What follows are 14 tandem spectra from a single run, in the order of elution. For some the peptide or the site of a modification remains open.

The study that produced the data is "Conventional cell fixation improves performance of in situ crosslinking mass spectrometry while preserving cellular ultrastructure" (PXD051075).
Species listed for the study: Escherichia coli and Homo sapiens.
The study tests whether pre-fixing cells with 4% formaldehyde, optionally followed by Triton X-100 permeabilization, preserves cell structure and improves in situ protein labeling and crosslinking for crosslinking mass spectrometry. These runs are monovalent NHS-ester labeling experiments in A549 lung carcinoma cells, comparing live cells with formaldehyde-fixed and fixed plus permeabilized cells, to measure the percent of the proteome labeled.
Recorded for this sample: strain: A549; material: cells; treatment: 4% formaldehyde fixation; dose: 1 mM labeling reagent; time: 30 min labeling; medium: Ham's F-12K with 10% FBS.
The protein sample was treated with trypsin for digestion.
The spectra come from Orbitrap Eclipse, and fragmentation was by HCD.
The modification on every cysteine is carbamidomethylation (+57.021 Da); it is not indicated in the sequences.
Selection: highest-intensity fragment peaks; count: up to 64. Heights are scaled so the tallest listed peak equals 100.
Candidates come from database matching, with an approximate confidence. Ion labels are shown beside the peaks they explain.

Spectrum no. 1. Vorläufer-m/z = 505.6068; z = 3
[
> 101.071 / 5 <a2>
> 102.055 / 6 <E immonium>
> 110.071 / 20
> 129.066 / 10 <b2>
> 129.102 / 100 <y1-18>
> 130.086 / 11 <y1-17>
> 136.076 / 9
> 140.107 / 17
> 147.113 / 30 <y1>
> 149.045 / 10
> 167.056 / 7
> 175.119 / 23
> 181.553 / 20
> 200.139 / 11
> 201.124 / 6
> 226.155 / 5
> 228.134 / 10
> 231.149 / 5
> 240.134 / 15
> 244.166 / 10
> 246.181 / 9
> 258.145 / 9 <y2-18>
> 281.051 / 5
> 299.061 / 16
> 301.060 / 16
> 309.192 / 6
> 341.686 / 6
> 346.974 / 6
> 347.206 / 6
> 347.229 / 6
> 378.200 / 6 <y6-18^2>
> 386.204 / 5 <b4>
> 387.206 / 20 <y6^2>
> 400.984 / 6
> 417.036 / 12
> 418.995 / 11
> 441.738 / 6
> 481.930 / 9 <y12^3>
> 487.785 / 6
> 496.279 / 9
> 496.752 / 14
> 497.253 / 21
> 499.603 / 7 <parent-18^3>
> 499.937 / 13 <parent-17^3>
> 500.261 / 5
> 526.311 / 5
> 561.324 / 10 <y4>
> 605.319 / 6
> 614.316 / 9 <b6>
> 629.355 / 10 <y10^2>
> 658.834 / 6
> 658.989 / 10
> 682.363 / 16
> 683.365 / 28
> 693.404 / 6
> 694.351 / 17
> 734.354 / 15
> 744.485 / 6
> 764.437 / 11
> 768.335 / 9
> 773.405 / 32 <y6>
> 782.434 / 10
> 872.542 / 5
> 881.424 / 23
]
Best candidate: AGEKVEKPDTK(+56.03)EK
Match confidence: 0.90
Other possibilities: none found
Cleavages seen: 8 of 12 | From protein: Large ribosomal subunit protein eL6 (RPL6, Q02878) | Measured neutral mass: 1513.799 Da | Residues whose order the peaks leave open: V5-E6, P8-D9, T10-E12

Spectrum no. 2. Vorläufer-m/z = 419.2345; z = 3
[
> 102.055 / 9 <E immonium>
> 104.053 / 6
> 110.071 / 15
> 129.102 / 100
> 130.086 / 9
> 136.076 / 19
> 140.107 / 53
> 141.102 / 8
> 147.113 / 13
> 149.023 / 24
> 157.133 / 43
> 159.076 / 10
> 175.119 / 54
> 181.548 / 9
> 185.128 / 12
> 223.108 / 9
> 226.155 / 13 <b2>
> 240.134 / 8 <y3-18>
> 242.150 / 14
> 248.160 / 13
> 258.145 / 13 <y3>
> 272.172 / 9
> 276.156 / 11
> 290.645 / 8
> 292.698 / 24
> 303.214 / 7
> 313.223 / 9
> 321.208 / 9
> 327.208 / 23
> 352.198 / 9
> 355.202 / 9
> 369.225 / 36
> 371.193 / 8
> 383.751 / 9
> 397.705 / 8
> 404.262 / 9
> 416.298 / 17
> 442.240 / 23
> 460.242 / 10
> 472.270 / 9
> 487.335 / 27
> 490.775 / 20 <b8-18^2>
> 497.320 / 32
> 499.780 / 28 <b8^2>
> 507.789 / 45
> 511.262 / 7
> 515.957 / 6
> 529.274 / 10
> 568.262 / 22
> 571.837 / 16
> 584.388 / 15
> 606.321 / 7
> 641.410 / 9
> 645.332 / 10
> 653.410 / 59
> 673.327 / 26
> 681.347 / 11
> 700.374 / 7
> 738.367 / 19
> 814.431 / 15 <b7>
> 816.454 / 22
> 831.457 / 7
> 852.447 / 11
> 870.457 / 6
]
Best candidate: KPTTEEKK(+56.03)PAA
Match confidence: 0.25
Other possibilities: KPTTEEK(+56.03)KPAA (prob. 0.10); something else (prob. 0.65)
The peaks do not settle the modification site.
Measured neutral mass: 1254.682 Da

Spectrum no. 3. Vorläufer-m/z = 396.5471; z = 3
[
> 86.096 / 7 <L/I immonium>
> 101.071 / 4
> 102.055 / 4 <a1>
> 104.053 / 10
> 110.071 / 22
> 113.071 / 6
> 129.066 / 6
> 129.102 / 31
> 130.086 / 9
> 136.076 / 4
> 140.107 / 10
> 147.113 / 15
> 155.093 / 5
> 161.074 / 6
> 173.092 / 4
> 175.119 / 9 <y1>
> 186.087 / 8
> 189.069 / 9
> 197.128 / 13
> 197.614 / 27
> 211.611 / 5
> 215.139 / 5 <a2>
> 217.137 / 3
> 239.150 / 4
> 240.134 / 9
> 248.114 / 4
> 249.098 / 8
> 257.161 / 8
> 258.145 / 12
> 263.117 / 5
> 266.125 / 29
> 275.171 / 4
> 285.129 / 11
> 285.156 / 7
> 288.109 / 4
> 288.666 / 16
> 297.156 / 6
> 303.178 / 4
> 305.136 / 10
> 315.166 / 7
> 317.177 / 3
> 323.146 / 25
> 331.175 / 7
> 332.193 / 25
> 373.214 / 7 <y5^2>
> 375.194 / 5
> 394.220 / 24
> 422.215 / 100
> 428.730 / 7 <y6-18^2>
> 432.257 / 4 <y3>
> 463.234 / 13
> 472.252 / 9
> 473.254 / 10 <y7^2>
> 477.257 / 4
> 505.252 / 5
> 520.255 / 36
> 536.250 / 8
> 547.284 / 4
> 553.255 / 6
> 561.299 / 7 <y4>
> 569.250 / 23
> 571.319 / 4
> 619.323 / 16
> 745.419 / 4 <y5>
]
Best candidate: EIAEK(+56.03)EKER
Match confidence: 0.40
Other possibilities: something else (prob. 0.60)
Measured neutral mass: 1186.619 Da

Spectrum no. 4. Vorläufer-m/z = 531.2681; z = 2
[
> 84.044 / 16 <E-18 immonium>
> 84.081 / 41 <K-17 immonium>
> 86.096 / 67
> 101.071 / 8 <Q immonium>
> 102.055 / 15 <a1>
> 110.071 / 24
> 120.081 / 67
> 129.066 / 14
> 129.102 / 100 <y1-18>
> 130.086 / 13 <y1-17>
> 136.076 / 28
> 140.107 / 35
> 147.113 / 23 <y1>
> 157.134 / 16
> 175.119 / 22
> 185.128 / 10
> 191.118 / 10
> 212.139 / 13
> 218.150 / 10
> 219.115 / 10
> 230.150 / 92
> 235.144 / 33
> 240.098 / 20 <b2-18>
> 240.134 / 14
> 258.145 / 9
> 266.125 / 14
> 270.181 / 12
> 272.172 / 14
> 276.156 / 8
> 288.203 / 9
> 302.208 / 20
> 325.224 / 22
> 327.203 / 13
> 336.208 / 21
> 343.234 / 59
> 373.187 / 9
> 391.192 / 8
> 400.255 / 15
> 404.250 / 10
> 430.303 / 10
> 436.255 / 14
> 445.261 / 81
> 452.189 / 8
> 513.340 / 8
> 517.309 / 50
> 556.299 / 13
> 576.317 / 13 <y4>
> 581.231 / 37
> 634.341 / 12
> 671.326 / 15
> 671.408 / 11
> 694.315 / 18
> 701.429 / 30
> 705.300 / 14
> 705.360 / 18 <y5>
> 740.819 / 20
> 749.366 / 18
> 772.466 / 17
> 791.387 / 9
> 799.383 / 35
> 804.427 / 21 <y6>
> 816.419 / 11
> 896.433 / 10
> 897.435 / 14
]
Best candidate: EQVEK(+56.03)NMK
Match confidence: 0.40
Other possibilities: something else (prob. 0.60)
Measured neutral mass: 1060.522 Da

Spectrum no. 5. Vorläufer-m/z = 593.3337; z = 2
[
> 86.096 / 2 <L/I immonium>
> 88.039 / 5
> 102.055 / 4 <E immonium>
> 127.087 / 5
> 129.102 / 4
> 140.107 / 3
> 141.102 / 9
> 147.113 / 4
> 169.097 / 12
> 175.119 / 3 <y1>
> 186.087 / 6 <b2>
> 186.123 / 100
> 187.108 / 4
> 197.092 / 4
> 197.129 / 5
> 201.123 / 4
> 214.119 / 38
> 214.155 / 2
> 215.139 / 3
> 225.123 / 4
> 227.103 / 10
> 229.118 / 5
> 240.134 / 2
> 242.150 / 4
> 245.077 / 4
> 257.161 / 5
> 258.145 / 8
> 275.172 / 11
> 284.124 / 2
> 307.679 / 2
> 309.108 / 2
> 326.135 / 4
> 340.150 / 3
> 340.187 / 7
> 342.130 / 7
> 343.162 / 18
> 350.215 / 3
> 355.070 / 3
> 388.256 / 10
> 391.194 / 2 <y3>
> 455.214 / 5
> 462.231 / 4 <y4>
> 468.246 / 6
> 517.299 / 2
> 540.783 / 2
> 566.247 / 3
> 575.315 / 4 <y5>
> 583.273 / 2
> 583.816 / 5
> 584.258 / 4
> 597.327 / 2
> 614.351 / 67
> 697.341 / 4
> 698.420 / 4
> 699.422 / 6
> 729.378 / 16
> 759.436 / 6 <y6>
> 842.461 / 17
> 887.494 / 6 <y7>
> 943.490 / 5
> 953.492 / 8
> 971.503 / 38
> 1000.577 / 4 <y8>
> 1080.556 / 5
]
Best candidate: GQLQK(+56.03)LASER
Match confidence: 0.40
Other possibilities: something else (prob. 0.60)
Measured neutral mass: 1184.653 Da

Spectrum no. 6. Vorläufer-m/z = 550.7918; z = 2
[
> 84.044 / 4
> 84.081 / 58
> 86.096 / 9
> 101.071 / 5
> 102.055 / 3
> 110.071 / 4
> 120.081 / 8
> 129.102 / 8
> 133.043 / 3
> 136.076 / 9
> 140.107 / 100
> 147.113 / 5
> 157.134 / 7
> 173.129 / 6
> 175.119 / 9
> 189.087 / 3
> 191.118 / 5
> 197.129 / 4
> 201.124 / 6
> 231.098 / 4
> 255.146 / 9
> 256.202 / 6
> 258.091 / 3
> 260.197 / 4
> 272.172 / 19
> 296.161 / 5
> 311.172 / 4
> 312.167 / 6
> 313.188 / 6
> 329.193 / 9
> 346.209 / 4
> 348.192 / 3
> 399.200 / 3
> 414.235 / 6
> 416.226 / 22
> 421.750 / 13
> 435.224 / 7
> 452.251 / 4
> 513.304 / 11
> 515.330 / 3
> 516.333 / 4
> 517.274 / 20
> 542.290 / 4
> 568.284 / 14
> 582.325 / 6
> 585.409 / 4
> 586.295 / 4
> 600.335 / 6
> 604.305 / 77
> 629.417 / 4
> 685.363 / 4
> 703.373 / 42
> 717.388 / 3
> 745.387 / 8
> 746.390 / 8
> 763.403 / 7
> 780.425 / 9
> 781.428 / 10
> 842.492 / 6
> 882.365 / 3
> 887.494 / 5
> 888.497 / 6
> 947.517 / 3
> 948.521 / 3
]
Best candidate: no reliable match
Measured neutral mass: 1099.569 Da

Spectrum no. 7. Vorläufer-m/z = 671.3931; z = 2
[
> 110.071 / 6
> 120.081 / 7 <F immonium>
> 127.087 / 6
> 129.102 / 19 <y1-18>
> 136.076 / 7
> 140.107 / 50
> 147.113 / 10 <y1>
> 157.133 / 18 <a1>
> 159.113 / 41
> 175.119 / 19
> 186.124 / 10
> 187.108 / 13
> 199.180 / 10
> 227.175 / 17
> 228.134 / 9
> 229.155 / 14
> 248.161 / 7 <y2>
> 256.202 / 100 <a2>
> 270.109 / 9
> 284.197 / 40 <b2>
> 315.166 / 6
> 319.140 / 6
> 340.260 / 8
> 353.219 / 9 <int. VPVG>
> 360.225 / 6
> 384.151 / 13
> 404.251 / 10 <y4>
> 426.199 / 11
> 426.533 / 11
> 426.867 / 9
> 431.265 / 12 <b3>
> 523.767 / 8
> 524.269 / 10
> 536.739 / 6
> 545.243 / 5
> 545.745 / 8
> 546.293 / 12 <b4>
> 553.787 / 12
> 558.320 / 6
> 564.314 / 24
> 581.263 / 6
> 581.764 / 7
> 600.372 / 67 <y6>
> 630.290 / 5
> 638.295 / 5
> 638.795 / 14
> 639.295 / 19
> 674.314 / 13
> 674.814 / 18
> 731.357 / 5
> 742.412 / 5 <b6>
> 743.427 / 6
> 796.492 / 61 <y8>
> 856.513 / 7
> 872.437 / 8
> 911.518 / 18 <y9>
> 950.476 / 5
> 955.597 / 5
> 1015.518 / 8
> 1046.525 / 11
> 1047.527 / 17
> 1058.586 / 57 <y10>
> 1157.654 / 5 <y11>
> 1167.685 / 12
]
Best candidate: K(+56.03)VFDPVPVGVTK
Match confidence: 0.90
Other possibilities: none found
Cleavages seen: 8 of 11 | From protein: ATP-dependent RNA helicase A (DHX9, Q08211) | Measured neutral mass: 1340.772 Da | Residues whose order the peaks leave open: P5-V6, P7-V8, G9-V10

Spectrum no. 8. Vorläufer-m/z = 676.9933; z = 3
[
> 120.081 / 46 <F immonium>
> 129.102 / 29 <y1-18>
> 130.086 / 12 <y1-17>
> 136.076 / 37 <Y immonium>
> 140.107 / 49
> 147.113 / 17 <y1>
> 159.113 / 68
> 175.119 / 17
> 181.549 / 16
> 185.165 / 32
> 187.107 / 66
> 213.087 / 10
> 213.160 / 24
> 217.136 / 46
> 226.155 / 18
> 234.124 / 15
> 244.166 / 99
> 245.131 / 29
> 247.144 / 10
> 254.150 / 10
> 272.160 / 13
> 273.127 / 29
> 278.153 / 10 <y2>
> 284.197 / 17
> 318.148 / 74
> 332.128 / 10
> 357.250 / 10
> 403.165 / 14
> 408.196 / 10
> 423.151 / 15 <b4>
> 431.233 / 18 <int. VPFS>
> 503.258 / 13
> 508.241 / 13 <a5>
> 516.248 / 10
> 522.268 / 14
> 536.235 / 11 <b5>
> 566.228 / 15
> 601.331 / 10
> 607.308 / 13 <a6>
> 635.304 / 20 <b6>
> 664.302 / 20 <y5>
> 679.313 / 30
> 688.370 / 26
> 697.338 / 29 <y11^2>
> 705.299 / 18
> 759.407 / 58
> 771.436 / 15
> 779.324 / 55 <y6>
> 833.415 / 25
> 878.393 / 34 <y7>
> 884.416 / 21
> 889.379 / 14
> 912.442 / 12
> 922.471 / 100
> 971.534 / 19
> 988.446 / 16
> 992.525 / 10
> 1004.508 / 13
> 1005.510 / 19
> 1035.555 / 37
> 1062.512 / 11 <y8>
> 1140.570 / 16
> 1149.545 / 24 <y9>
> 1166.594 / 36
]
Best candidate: YGSDIVPFSK(+56.03)VDEEQMK selected as M+1
Match confidence: 0.90
Other possibilities: none found
Cleavages seen: 10 of 16 | From protein: X-ray repair cross-complementing protein 5 (XRCC5, P13010) | Measured neutral mass: 2027.958 Da (M+1 peak) | Residues whose order the peaks leave open: Y1-D4, P7-F8, E13-Q15

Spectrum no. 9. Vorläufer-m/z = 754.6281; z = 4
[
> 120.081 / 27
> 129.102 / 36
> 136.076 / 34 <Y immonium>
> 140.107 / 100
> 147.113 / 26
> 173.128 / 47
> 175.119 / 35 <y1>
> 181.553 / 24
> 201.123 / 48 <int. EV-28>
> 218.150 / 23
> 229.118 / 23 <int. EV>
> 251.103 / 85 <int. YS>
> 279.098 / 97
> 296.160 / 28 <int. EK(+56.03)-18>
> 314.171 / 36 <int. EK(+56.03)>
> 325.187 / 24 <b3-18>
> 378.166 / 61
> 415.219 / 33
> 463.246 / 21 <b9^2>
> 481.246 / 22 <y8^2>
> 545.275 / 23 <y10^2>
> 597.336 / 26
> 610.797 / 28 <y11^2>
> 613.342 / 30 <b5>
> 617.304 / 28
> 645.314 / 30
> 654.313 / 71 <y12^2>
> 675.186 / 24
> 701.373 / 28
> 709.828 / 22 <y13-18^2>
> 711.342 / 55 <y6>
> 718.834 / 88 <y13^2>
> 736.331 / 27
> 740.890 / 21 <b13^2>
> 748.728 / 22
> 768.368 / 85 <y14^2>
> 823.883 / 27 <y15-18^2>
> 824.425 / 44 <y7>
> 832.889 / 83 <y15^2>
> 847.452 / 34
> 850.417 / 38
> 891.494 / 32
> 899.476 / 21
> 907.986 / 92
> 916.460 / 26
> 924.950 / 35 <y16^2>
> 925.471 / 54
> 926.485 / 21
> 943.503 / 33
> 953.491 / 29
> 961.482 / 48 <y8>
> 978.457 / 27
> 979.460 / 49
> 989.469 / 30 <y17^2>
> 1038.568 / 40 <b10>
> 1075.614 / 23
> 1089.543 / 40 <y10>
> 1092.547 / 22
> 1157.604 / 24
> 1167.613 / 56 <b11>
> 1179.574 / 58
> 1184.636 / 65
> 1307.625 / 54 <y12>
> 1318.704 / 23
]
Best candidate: GTK(+56.03)NRPGSALEK(+56.03)EVESMGAHLNAYSTR
Match confidence: 0.90
Other possibilities: none found
Cleavages seen: 14 of 26 | From protein: Cytochrome b-c1 complex subunit 1, mitochondrial (UQCRC1, P31930) | Measured neutral mass: 3014.483 Da | Residues whose order the peaks leave open: G1-R5, P6-A9, G18-A19, N22-T26

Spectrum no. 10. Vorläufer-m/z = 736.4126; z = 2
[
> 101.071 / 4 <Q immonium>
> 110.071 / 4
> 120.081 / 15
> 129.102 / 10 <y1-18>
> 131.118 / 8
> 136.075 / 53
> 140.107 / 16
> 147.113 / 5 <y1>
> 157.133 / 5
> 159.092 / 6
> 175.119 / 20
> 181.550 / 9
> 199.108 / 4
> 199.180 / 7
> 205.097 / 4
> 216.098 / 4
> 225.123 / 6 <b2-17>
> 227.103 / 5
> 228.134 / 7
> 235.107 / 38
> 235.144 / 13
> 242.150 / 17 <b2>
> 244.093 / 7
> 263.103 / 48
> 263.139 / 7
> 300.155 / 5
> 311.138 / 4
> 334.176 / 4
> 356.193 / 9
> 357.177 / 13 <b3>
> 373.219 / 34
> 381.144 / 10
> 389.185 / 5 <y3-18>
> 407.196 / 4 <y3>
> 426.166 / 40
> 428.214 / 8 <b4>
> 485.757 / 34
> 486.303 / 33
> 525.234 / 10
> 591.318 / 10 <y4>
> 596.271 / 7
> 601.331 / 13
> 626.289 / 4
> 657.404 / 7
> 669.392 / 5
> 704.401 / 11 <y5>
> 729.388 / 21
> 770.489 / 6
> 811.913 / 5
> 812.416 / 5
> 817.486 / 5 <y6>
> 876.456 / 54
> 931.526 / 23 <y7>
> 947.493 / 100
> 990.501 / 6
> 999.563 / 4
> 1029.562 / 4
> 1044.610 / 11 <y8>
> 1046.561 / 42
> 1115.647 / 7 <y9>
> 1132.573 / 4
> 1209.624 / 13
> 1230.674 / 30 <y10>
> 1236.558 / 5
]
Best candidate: LQDAINILK(+56.03)EMK
Match confidence: 0.90
Other possibilities: none found
Cleavages seen: 9 of 11 | From protein: Leucine-rich PPR motif-containing protein, mitochondrial (LRPPRC, P42704) | Measured neutral mass: 1470.811 Da | Residues whose order the peaks leave open: L1-Q2, E10-M11

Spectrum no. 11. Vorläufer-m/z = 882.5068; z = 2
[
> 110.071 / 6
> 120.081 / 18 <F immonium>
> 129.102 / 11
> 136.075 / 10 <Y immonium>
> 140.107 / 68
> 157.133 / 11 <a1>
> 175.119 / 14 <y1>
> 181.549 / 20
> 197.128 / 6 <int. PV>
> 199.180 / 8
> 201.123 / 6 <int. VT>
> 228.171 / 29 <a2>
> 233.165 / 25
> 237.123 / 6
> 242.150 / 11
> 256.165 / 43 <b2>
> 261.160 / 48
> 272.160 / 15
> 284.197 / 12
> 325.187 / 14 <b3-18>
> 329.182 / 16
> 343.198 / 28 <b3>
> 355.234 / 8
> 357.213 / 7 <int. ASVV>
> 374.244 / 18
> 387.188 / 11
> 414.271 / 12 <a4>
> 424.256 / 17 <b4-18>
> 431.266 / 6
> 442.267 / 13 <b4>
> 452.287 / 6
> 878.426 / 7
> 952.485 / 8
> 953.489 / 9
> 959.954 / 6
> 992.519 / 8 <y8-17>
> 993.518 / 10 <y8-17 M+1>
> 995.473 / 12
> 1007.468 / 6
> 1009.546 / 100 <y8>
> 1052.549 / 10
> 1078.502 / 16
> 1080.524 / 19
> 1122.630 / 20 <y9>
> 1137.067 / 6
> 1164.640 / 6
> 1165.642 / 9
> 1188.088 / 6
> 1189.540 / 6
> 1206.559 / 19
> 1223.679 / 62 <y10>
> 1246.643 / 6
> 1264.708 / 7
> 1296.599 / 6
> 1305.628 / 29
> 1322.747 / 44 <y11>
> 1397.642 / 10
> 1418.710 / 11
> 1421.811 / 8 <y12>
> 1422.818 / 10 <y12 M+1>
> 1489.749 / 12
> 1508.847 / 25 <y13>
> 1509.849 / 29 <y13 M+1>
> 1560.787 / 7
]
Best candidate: K(+56.03)ASVVTLPVYLNFTR
Match confidence: 0.90
Other possibilities: none found
Cleavages seen: 7 of 14 | From protein: Cytoplasmic dynein 1 heavy chain 1 (DYNC1H1, Q14204) | Measured neutral mass: 1762.999 Da | Residues whose order the peaks leave open: K1-A2, P8-T14

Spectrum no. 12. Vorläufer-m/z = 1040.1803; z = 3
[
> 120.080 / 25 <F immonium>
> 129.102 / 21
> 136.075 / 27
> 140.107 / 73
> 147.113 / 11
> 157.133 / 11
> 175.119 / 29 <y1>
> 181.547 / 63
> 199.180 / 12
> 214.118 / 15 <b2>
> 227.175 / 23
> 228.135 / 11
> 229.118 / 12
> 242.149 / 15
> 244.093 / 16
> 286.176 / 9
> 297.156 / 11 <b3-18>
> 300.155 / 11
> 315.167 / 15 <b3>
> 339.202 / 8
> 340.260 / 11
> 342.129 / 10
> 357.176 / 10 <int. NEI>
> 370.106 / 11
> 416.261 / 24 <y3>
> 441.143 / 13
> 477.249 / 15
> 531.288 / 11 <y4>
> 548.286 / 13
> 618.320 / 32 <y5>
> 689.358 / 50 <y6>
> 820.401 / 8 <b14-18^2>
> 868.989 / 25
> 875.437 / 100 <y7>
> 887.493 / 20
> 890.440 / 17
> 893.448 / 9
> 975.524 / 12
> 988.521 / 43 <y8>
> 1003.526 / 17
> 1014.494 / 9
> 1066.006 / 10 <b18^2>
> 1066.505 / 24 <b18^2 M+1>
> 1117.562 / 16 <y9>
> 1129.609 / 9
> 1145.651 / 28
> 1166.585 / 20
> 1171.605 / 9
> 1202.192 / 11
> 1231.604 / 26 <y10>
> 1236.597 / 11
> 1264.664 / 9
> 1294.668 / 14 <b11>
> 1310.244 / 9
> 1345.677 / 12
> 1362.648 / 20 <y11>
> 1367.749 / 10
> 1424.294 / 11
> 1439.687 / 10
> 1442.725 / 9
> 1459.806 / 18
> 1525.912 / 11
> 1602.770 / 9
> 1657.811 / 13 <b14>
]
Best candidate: VNTLSK(+56.03)ELHSEFSEVMNEIWASDQIR
Match confidence: 0.90
Other possibilities: none found
Cleavages seen: 14 of 25 | From protein: Trifunctional enzyme subunit alpha, mitochondrial (HADHA, P40939) | Measured neutral mass: 3117.519 Da | Residues whose order the peaks leave open: V1-N2, L4-E11, F12-E14, Q24-I25

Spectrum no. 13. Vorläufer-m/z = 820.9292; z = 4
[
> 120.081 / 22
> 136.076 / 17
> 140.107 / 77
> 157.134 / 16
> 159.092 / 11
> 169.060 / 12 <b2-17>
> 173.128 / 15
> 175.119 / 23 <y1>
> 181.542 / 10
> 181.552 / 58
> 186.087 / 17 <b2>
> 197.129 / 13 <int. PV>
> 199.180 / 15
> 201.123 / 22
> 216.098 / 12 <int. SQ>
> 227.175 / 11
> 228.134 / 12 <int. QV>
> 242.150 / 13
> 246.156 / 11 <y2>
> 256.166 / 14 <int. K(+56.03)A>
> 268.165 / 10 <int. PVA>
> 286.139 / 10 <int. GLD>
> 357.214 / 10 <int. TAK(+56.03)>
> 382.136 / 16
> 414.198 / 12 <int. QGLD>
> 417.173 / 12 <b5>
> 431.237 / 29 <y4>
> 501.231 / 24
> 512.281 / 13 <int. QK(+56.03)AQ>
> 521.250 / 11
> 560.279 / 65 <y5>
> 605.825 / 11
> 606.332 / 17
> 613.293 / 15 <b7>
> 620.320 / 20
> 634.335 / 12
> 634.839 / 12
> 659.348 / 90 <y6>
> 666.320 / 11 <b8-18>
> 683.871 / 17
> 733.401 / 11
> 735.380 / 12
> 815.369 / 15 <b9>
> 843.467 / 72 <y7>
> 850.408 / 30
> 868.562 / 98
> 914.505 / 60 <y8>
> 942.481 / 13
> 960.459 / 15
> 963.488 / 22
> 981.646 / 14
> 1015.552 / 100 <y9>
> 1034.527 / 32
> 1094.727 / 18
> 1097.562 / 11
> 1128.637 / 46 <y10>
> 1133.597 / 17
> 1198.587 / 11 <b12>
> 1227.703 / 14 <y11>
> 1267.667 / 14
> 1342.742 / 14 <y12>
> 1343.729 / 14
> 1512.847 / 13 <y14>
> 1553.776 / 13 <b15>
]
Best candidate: GQGSSPVAMQK(+56.03)AQQVSQGLDVLTAK(+56.03)VENAAR
Match confidence: 0.85
Other possibilities: something else (prob. 0.15)
Cleavages seen: 18 of 30 | From protein: Vinculin (VCL, P18206) | Measured neutral mass: 3279.688 Da | Residues whose order the peaks leave open: G1-Q2, G3-S5, P6-V7, A8-M9, Q10-A12, Q13-V15, S16-Q17, G18-L19, N28-A29

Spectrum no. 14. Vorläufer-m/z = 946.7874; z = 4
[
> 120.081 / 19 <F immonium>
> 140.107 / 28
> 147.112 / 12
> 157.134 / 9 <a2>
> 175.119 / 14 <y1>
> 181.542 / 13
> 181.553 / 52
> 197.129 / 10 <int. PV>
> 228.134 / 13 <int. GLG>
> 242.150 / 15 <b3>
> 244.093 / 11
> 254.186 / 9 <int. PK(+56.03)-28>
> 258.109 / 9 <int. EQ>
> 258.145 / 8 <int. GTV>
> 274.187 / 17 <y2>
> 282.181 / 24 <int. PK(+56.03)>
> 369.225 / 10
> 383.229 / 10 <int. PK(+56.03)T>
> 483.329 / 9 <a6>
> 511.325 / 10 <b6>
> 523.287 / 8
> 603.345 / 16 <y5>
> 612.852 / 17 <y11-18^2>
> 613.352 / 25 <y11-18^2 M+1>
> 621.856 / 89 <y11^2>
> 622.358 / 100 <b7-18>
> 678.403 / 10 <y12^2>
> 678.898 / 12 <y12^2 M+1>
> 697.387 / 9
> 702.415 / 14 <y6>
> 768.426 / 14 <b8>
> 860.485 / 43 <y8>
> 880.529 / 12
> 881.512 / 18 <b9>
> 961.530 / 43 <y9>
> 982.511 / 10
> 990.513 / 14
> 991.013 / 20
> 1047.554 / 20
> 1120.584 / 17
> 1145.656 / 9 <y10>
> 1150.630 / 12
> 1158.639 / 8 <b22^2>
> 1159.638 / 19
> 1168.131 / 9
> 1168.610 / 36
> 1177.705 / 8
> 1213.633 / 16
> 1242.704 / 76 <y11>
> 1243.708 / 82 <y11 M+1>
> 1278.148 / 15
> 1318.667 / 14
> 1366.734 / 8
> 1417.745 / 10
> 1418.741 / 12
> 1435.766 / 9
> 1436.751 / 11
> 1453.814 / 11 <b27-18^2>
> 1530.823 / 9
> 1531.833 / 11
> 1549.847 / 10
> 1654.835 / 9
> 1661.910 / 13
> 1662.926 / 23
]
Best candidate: ALGLGVEQLPVVFEDVVLHQATILPK(+56.03)TGTVSLEVR
Match confidence: 0.40
Other possibilities: something else (prob. 0.60)
Measured neutral mass: 3783.120 Da